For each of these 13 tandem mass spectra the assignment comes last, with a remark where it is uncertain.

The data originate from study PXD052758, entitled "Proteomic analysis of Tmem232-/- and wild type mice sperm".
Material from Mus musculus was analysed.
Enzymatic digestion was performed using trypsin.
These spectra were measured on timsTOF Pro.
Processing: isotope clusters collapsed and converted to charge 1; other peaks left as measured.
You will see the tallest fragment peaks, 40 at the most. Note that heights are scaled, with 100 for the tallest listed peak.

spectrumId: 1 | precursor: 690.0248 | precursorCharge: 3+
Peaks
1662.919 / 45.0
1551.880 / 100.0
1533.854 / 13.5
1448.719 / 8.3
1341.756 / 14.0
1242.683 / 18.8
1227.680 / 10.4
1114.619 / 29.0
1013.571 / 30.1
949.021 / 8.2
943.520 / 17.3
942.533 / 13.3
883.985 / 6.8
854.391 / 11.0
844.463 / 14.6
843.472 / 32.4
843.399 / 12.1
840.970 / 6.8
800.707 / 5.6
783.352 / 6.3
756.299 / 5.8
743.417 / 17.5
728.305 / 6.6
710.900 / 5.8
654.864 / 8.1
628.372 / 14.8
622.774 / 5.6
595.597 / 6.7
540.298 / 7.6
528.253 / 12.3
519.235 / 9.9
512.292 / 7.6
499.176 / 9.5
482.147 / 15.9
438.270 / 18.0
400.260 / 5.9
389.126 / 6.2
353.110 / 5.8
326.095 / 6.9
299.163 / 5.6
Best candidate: N[Deamidated]GESQPLVQTAVTNIDRPK
Reliability: 98%
Could also be: n/a
Calculated mass: 2067.0596 Da
Order not fixed by the main ion series: N1-E3, P6-L7, T13-N14, I15-D16, R17-K19
Identified fragments: [(400.260, "y3 +RPK"), (628.372, "y5 +ID"), (843.472, "y7 +TN"), (942.533, "y8 +V"), (1013.571, "y9 +A"), (1114.619, "y10 +T"), (1242.683, "y11 +Q"), (1341.756, "y12 +V"), (1551.880, "y14 +PL"), (883.985, "y16^2 +SQ"), (389.126, "b4"), (1533.854, "y14-18"), (1662.919, "y15-17"), (499.176, "b5-18"), (438.270, "int QPLV")]

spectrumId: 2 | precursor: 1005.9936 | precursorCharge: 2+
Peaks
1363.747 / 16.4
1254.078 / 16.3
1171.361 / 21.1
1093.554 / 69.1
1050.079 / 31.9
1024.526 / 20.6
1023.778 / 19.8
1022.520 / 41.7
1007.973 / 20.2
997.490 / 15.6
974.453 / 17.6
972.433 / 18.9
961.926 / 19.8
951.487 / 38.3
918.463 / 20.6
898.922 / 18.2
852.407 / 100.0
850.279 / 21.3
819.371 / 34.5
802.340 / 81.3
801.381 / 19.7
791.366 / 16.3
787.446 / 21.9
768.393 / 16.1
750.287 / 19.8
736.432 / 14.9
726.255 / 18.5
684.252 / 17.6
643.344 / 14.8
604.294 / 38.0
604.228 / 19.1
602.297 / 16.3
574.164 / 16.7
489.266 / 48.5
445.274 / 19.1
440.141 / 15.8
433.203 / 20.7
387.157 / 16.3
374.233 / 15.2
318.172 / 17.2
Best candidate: ANNSDFGLVAAVFTN[Deamidated]DINK
Reliability: 70%
Could also be: ANNSDFGLVAAVFTNDIN[Deamidated]K (5%)
Positional isomers that this scan does not fully resolve.
Identified fragments, assuming the first: [(374.233, "y3 +INK"), (489.266, "y4 +D"), (604.294, "y5 +N[Deamidated]"), (852.407, "y7 +FT"), (951.487, "y8 +V"), (1022.520, "y9 +A"), (1093.554, "y10 +A"), (387.157, "b4"), (819.371, "b8"), (802.340, "b8-17"), (972.433, "b10-17"), (791.366, "a8"), (997.490, "precursor-17^2")]

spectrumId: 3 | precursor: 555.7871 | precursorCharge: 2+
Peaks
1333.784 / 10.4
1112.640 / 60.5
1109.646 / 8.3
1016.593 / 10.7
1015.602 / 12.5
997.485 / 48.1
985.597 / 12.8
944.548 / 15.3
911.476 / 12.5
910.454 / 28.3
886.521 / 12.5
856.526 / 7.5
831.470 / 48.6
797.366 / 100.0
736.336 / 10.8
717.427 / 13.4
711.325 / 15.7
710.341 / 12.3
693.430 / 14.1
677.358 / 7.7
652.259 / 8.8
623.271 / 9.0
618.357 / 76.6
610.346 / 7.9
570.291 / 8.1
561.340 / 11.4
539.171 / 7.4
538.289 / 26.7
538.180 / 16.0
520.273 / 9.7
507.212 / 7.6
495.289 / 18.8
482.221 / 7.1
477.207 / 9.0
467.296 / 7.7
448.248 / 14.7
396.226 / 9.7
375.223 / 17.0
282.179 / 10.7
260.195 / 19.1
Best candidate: LSISGDYN[Deamidated]LK
Reliability: 99%
Could also be: n/a
Calculated mass: 1109.5605 Da
Order not fixed by the main ion series: G5-D6, L9-K10
Identified fragments: [(260.195, "y2 +LK"), (375.223, "y3 +N[Deamidated]"), (538.289, "y4 +Y"), (710.341, "y6 +GD"), (797.366, "y7 +S"), (910.454, "y8 +I"), (997.485, "y9 +S"), (520.273, "y4-18"), (507.212, "int DYN[Deamidated]L")]

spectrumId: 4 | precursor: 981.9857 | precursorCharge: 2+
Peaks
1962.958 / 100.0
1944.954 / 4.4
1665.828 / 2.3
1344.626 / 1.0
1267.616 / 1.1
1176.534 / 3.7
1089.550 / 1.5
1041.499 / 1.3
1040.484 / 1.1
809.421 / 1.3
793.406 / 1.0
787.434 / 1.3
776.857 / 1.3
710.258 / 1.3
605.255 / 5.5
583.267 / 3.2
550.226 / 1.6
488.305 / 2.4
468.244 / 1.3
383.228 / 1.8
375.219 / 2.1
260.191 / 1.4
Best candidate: TC[Carbamidomethyl]LHAILNILEKGTEGR + a calcium ion in place of two protons (+37.947 Da) (site open)
Reliability: 40%
Could also be: n/a
Identified fragments: [(1040.484, "y9"), (1267.616, "y11 +LN"), (583.267, "b5"), (809.421, "b7 +IL")]

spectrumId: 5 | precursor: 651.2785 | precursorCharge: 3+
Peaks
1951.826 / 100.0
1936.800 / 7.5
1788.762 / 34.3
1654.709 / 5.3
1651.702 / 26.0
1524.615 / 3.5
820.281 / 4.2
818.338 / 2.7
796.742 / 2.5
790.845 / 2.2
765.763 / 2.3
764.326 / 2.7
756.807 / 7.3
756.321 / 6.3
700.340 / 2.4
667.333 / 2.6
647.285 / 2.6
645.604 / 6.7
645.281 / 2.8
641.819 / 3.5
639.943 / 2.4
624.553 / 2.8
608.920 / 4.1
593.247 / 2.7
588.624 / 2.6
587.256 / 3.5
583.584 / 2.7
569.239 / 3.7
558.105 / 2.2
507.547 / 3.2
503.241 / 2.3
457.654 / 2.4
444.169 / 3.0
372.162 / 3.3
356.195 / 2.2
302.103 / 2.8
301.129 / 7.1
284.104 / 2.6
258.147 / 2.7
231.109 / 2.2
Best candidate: no peptide assigned

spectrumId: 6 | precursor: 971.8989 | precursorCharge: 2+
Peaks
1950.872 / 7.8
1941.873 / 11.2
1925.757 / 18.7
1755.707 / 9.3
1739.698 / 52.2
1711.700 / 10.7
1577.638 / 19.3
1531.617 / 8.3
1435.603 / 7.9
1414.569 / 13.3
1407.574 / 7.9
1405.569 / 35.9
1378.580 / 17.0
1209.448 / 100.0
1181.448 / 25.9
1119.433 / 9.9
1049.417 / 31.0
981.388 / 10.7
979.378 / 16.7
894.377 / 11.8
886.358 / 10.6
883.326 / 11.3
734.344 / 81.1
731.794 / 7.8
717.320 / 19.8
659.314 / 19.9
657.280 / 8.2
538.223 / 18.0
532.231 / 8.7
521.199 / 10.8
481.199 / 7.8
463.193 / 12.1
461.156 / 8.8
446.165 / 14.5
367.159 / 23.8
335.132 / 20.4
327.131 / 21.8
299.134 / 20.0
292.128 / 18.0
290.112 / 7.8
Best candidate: YYYVC[Carbamidomethyl]HYC[Carbamidomethyl]PVGNYQG
Reliability: 99%
Could also be: n/a
Calculated mass: 1941.7814 Da
Order not fixed by the main ion series: Y3-H6, P9-V10, Q14-G15
Identified fragments: [(367.159, "y3 +YQG"), (481.199, "y4 +N"), (538.223, "y5 +G"), (734.344, "y7 +PV"), (894.377, "y8 +C[Carbamidomethyl]"), (327.131, "b2 +YY"), (886.358, "b6"), (1049.417, "b7 +Y"), (1209.448, "b8 +C[Carbamidomethyl]"), (1405.569, "b10 +PV"), (731.794, "b11^2 +G"), (1739.698, "b13 +NY"), (463.193, "y4-18"), (521.199, "y5-17"), (717.320, "y7-17"), (299.134, "a2"), (1181.448, "a8"), (1711.700, "a13"), (292.128, "int YQ"), (335.132, "int GNY"), (461.156, "int C[Carbamidomethyl]HY"), (659.314, "int PVGNYQ")]

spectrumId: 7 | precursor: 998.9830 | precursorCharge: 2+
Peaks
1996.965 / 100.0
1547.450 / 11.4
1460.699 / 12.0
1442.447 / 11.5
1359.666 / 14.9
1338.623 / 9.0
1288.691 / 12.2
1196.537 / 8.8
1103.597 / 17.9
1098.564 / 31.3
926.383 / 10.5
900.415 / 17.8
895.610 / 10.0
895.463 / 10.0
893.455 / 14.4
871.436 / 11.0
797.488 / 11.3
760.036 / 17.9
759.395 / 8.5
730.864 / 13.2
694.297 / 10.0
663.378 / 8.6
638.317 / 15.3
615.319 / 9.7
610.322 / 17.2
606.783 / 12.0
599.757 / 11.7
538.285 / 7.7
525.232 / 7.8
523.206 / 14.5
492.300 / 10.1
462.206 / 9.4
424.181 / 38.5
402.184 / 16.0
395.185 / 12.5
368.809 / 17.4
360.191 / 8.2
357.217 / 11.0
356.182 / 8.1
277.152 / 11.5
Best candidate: PYYLTFDGFTYHFLGR
Reliability: 90%
Could also be: n/a
Calculated mass: 1995.9519 Da
Order not fixed by the main ion series: P1-Y3, G8-F9, T10-H12, F13-R16
Identified fragments: [(492.300, "y4"), (893.455, "y7 +TYH"), (606.783, "y10^2 +DGF"), (1359.666, "y11 +F"), (1460.699, "y12 +T"), (730.864, "y12^2"), (424.181, "b3 +PYY"), (638.317, "b5 +LT"), (900.415, "b7 +FD"), (610.322, "a5"), (1996.965, "precursor")]

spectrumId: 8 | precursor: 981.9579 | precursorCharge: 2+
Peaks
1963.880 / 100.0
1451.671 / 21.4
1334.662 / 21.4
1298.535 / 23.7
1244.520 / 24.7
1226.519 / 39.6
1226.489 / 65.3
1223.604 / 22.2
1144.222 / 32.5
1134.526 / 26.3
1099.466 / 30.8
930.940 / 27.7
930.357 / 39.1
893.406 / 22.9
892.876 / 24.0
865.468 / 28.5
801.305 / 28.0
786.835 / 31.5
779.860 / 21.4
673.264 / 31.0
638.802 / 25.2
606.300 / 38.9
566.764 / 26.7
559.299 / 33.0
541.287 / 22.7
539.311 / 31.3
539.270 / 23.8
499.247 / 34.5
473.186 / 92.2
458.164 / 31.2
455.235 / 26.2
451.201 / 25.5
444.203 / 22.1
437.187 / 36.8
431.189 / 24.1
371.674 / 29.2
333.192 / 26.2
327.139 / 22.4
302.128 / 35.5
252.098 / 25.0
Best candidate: EQSQPC[Carbamidomethyl]AENTVLSSGLTAA
Reliability: 60%
Could also be: n/a
Identified fragments: [(606.300, "y7"), (801.305, "b7"), (930.357, "b8 +E"), (1244.520, "b11 +NTV"), (1226.519, "b11-18")]

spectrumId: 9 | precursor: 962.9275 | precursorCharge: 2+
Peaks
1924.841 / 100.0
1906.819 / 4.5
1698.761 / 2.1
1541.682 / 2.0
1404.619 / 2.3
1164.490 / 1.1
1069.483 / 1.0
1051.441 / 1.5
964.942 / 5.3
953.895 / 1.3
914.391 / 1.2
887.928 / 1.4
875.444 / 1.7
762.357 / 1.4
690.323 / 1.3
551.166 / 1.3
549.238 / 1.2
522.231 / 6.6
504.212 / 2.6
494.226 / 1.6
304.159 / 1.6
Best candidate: PEASHPAAIQQDSC[Carbamidomethyl]EER
Reliability: 90%
Could also be: n/a
Calculated mass: 1923.8381 Da
Order not fixed by the main ion series: A3-H5, P6-A7, I9-E15, E16-R17
Identified fragments: [(304.159, "y2 +ER"), (1164.490, "y9"), (1698.761, "y15"), (914.391, "y16^2 +E"), (522.231, "b5"), (690.323, "b7 +PA"), (504.212, "b5-18"), (1924.841, "precursor")]

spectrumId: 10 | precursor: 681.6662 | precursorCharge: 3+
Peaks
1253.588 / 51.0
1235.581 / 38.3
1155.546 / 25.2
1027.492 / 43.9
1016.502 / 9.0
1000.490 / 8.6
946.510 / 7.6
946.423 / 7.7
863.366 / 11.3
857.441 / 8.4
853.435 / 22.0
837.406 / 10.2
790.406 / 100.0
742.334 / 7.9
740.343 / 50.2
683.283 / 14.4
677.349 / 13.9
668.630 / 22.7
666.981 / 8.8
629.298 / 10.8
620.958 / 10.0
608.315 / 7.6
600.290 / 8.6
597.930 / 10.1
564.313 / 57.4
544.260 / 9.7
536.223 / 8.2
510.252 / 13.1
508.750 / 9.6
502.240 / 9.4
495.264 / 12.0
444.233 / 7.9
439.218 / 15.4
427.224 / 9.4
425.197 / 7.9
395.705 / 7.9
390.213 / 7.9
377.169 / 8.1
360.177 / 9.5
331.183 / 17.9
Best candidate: IDHVVPEPESSLTEAYEK
Reliability: 99%
Could also be: n/a
Calculated mass: 2041.9844 Da
Order not fixed by the main ion series: I1-V5, T13-E14, Y16-K18
Identified fragments: [(439.218, "y3 +YEK"), (510.252, "y4 +A"), (740.343, "y6 +TE"), (853.435, "y7 +L"), (1027.492, "y9 +SS"), (1253.588, "y11 +PE"), (564.313, "b5"), (331.183, "b6^2 +P"), (790.406, "b7 +E"), (395.705, "b7^2"), (444.233, "b8^2 +P"), (1016.502, "b9 +E"), (508.750, "b9^2"), (1235.581, "y11-18")]

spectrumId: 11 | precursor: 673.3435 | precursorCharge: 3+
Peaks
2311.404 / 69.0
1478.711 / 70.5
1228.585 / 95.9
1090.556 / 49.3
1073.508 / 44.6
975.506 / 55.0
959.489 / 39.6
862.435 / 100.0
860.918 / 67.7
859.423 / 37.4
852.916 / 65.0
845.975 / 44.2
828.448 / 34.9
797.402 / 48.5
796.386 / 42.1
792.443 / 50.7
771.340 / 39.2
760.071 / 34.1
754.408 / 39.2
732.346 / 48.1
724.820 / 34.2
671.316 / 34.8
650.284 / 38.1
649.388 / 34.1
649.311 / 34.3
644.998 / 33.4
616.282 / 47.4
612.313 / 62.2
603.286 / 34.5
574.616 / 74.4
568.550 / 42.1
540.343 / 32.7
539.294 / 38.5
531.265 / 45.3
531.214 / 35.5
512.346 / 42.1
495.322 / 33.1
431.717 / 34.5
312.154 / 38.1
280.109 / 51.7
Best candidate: ALIELHNHDLGENHHLR
Reliability: 99%
Could also be: n/a
Calculated mass: 2017.0242 Da
Order not fixed by the main ion series: A1-I3, N7-H8, G11-H14, H15-R17
Identified fragments: [(862.435, "y7"), (431.717, "y7^2"), (975.506, "y8 +L"), (1090.556, "y9 +D"), (671.316, "y11^2 +NH"), (1478.711, "y12 +H"), (796.386, "y13^2 +L"), (860.918, "y14^2 +E"), (540.343, "b5"), (797.402, "b14^2"), (1073.508, "y9-17"), (512.346, "a5")]

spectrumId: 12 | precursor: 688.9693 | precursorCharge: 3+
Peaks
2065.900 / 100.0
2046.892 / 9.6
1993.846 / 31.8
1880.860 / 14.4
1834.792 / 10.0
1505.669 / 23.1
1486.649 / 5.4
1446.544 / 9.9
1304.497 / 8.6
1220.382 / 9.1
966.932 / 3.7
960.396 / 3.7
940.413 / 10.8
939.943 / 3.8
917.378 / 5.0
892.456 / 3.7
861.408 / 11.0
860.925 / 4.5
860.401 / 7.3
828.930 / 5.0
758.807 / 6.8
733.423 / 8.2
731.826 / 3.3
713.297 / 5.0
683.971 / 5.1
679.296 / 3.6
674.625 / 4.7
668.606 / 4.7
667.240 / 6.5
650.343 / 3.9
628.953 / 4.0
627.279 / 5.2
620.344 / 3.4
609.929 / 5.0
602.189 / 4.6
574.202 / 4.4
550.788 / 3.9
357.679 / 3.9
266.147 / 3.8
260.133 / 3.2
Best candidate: ADC[Carbamidomethyl]TITMADSDLLALMTGK, carrying a potassium ion in place of a proton (+37.956 Da) at an undetermined site
Reliability: 40%
Could also be: n/a
Identified fragments: [(620.344, "y6"), (733.423, "y7 +L"), (939.943, "y17^2"), (1993.846, "y18 +D"), (266.147, "y5-18^2"), (1486.649, "y14-18")]

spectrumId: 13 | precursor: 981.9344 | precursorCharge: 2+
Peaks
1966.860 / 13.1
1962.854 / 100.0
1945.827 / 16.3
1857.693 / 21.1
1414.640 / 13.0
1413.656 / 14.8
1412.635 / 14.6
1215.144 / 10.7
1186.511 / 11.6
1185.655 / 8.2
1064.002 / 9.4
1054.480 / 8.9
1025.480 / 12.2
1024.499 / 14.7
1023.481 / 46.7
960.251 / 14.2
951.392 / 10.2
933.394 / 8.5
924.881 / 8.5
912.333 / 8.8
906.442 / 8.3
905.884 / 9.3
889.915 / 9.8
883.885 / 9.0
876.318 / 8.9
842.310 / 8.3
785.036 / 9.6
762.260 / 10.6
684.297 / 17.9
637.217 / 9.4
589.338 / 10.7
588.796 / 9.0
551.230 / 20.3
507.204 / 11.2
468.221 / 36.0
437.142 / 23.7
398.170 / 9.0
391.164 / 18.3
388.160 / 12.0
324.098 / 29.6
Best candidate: YC[Carbamidomethyl]LNPEYPELSEPTHN
Reliability: 90%
Could also be: n/a
Calculated mass: 1961.8465 Da
Order not fixed by the main ion series: Y1-N4, P5-Y7, P8-L10, S11-E12, P13-N16
Identified fragments: [(468.221, "y4"), (684.297, "y6 +SE"), (1023.481, "y9 +PEL"), (1412.635, "y12 +PEY"), (551.230, "b4"), (1962.854, "precursor")]